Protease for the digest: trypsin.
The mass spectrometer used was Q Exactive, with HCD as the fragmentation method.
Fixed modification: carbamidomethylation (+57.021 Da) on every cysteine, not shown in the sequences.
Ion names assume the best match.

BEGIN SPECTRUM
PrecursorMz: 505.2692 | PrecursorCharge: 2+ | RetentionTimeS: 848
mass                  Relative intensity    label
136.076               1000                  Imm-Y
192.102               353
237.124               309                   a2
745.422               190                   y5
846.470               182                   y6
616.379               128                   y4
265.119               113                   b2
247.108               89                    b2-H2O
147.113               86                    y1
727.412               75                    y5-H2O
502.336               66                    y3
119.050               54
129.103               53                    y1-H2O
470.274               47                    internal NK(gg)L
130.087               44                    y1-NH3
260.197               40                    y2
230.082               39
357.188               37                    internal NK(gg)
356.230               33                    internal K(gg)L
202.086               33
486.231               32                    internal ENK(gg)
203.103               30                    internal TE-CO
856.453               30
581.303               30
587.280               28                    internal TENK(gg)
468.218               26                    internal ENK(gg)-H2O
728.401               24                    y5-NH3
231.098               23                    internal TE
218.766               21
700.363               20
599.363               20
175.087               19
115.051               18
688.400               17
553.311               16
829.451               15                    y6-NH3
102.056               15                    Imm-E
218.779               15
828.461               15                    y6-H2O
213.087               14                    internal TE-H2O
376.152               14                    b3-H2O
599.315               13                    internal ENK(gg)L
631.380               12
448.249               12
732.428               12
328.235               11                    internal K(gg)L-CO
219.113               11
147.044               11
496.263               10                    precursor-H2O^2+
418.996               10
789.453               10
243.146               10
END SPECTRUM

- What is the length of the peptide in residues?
  Length: 7 residues.

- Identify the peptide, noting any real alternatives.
  YTENK(gg)LK
Match probability: 99%